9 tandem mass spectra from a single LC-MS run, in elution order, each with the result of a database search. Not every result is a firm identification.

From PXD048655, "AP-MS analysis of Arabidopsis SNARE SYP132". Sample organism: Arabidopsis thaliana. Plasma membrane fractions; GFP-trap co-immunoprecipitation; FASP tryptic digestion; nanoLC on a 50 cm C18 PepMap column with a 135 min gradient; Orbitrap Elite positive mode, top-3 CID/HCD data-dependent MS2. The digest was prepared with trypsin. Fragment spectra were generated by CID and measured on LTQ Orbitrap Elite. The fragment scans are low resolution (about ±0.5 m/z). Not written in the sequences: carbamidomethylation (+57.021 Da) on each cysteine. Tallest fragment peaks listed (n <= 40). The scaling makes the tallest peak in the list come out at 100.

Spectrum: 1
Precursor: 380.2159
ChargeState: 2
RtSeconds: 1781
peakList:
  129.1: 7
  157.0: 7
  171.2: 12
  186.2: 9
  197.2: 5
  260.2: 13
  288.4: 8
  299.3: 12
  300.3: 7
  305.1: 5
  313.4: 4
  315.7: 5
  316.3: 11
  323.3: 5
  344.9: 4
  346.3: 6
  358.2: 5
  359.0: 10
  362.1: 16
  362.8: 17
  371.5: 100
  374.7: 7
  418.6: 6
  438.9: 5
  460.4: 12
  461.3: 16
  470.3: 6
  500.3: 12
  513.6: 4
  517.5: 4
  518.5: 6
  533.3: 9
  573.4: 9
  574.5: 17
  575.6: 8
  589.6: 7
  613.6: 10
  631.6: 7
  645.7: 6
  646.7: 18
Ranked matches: {"IADEAIK": "less likely, 25%", "ELGAELK": "less likely, 15%", "EGLEALK": "less likely, 10%", "ADDVVLK": "less likely, 5%"}
Ion assignments (first sequence):
| m/z | ion |
|---|---|
| 371.5 | precursor-H2O++ |
| 646.7 | y6+ |
| 260.2 | y2+ |
| 500.3 | b5+ |
| 460.4 | y4+ |
| 613.6 | b6+ |
| 288.4 | y5++ |
| 313.4 | y3-H2O+ |

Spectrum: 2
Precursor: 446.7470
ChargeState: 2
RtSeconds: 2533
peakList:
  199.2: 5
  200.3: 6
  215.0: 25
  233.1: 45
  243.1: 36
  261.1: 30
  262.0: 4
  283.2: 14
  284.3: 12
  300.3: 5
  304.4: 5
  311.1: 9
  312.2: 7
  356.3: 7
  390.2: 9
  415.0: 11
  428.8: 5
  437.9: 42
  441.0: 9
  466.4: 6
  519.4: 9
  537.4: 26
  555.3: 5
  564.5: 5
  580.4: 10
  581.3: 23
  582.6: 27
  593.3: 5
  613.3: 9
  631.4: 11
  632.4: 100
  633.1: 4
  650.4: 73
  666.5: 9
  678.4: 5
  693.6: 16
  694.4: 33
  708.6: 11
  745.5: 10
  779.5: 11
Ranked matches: {"LELAQYR": "highly likely, 85%"}
Explained intensity: 33%
Ion assignments:
| m/z | ion |
|---|---|
| 650.4 | y5+ |
| 437.9 | precursor-H2O++ |
| 243.1 | b2+ |
| 537.4 | y4+ |
| 215.0 | a2+ |
| 779.5 | y6+ |
| 356.3 | b3+ |
| 466.4 | y3+ |
| 555.3 | b5+ |

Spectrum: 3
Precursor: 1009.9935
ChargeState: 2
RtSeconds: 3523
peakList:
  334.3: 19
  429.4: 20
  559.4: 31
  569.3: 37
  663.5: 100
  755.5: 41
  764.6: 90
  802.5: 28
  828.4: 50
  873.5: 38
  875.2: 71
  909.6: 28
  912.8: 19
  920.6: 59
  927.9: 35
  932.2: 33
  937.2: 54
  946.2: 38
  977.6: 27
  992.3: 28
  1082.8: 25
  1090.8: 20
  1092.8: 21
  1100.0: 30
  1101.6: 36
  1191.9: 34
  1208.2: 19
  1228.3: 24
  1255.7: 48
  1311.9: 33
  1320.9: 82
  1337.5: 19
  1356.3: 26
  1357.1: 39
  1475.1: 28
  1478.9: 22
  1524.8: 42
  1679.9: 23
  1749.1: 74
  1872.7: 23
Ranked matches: {"GVNPW[Dioxidation]IEVDGGVTPANAYK": "highly likely, 85%"}
Explained intensity: 53%
Ion assignments:
| m/z | ion |
|---|---|
| 663.5 | y6+ |
| 764.6 | y7+ |
| 1320.9 | y13+ |
| 1749.1 | y16+ |
| 875.2 | y16++ |
| 920.6 | y9+ |
| 828.4 | b7+ |
| 1255.7 | b12+ |
| 1524.8 | b15+ |
| 569.3 | b5-NH3+ |
| 1191.9 | y12+ |
| 932.2 | y17++ |
| 909.6 | b8-H2O+ |
| 977.6 | y10+ |
| 1092.8 | y11+ |

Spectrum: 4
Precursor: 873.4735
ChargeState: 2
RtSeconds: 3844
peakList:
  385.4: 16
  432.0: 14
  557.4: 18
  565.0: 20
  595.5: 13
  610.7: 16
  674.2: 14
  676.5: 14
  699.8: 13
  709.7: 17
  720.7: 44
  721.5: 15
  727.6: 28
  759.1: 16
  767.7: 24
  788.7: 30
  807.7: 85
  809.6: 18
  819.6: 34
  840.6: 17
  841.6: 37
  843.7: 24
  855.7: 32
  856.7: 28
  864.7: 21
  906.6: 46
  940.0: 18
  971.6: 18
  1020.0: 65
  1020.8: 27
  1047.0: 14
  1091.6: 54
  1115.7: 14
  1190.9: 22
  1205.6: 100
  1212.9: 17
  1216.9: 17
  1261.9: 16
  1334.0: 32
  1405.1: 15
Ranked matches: {"VIEAGAN[Deamidated]ALVAGSAVFGAK": "about even, 45%"}
Ion assignments:
| m/z | ion |
|---|---|
| 1205.6 | y13+ |
| 807.7 | y9+ |
| 1020.0 | y11+ |
| 906.6 | y10+ |
| 1334.0 | y15+ |
| 727.6 | b8+ |
| 1020.8 | y11+ iso1 |
| 767.7 | y17++ |
| 864.7 | precursor-H2O++ |
| 840.6 | b9+ |
| 709.7 | b8-H2O+ |
| 385.4 | a4+ |
| 1405.1 | y16+ |

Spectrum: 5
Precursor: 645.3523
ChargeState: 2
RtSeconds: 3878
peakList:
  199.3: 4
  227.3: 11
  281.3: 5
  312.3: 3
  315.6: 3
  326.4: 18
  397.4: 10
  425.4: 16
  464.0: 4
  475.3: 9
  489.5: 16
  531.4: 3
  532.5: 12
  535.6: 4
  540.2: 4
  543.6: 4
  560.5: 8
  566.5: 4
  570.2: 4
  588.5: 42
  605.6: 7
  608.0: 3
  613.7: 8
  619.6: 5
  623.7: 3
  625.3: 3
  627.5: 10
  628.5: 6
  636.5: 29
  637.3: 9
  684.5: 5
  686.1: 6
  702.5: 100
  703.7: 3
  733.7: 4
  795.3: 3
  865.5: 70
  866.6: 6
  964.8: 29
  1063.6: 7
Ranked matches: not identified

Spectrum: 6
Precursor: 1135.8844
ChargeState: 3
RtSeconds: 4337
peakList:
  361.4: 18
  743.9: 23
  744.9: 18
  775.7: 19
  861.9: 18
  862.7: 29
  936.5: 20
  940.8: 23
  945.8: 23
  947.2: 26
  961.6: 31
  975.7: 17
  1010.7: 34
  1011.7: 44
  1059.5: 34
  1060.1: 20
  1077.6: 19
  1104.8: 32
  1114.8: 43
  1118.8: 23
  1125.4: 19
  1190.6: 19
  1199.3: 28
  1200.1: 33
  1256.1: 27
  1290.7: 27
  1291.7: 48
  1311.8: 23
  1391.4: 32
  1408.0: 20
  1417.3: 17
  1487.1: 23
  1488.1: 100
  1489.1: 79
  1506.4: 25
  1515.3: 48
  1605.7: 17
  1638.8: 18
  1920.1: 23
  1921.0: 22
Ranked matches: {"YRPSSAYNAPFYTTN[Deamidated]GGAPVSNNISSLTIGER": "about even, 55%", "YRPSSAYN[Deamidated]APFYTTNGGAPVSNNISSLTIGER": "less likely, 20%", "YRPSSAYNAPFYTTNGGAPVSNN[Deamidated]ISSLTIGER": "less likely, 10%"}
Ion assignments (first sequence):
| m/z | ion |
|---|---|
| 1010.7 | b9+ |
| 862.7 | y8+ |
| 1290.7 | y12+ |
| 1920.1 | b18+ |
| 1487.1 | y14+ or y29-NH3++ |
| 1921.0 | b18+ iso1 |
| 775.7 | y7+ |
| 361.4 | y3+ |
| 975.7 | y9+ |

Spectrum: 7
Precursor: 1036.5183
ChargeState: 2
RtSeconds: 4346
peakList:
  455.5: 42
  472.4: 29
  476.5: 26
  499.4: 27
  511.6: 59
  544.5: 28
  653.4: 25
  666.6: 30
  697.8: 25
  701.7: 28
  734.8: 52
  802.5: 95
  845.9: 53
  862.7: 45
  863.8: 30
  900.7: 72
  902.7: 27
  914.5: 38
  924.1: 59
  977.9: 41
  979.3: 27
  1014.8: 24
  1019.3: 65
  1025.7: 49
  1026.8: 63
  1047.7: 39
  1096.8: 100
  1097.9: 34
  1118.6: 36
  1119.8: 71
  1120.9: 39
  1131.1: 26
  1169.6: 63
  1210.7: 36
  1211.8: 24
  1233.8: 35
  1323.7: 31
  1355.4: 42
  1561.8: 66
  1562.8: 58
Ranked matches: {"ILVGQGN[Deamidated]DGVAFVTFEYNK": "about even, 40%"}
Ion assignments:
| m/z | ion |
|---|---|
| 900.7 | y7+ |
| 1561.8 | y14+ |
| 511.6 | b5+ |
| 1562.8 | y14+ iso1 |
| 845.9 | y15++ |
| 1025.7 | b11+ |
| 1047.7 | y8+ |
| 1118.6 | y9+ |
| 666.6 | b7-NH3+ |

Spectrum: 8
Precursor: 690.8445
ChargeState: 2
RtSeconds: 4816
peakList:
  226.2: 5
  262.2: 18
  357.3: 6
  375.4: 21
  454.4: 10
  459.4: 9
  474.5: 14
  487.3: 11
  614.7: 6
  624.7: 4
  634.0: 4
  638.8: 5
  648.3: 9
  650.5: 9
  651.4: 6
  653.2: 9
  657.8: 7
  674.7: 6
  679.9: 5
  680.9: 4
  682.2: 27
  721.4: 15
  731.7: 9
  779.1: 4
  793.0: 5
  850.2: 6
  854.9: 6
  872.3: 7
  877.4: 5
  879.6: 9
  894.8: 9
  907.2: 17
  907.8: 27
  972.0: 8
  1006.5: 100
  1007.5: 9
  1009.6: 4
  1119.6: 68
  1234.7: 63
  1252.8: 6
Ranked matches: unassigned

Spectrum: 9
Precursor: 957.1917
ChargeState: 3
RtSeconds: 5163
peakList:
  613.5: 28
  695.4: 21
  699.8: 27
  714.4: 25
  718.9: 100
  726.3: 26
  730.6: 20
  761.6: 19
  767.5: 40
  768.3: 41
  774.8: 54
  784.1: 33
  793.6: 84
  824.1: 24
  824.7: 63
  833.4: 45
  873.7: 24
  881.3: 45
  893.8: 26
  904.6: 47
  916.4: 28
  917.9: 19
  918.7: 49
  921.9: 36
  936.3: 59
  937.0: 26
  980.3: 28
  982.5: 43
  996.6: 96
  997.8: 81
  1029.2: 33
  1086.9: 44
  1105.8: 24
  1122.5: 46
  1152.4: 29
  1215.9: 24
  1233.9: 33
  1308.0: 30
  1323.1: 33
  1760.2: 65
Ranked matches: {"LLVDWAVDSGLHLVQLLPVN[Deamidated]DTSVHK": "less likely, 25%", "LLVDWAVDSGLHLVQLLPVNDTSVHK isolated at M+1": "less likely, 20%", "LLVDWAVDSGLHLVQ[Deamidated]LLPVNDTSVHK": "less likely, 5%"}
Ion assignments (first sequence):
| m/z | ion |
|---|---|
| 1760.2 | b16+ |
| 936.3 | y17++ |
| 1122.5 | y21++ |
| 1086.9 | y20++ |
| 937.0 | b17++ |
| 726.3 | y13++ |
| 824.1 | b15++ |